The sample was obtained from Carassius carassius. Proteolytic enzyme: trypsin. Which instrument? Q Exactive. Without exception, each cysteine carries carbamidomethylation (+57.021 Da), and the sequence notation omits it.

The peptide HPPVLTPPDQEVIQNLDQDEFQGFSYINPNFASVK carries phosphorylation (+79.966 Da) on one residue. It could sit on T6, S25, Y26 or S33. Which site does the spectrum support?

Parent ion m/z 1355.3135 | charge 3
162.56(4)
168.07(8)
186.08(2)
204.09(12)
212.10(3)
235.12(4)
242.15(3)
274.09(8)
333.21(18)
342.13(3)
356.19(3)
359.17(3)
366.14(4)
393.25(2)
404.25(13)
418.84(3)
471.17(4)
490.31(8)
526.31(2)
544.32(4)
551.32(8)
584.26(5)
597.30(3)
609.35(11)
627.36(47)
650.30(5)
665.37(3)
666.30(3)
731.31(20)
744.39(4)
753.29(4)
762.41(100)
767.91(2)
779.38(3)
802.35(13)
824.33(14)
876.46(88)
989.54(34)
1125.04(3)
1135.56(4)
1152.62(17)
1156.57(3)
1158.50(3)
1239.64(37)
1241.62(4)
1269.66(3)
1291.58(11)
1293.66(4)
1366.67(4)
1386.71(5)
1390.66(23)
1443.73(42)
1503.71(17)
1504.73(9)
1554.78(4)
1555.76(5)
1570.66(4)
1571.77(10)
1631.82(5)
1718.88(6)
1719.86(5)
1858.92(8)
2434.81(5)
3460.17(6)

Putting the modification on T6 matches y11 at 1239.64, b12 at 1390.66 and y13 at 1443.73; putting it on S25 does not. For y11 at 1239.64, b12 at 1390.66 and y13 at 1443.73, T6 gives a match and placement on Y26 gives none. y7 at 762.41, y8 at 876.46 and y13 at 1443.73: consistent with T6, not with S33. The modification sits at T6, so the peptide is HPPVLT[+79.9663]PPDQEVIQNLDQDEFQGFSYINPNFASVK.

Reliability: 99%
Peak labels: 212.10 [internal NP] | 235.12 [b2] | 242.15 [internal IQ] | 333.21 [y3] | 356.19 [internal IQN] | 359.17 [internal PNF] | 404.25 [y4] | 526.31 [b5-H2O] | 544.32 [b5] | 551.32 [y5] | 597.30 [b11-H3PO4++] | 627.36 [b6-H3PO4] | 665.37 [y6] | 762.41 [y7] | 876.46 [y8] | 989.54 [y9] | 1152.62 [y10] | 1239.64 [y11] | 1291.58 [b11] | 1386.71 [y12] | 1390.66 [b12] | 1443.73 [y13] | 1503.71 [b13] | 1554.78 [y14-NH3] | 1571.77 [y14] | 1858.92 [b16]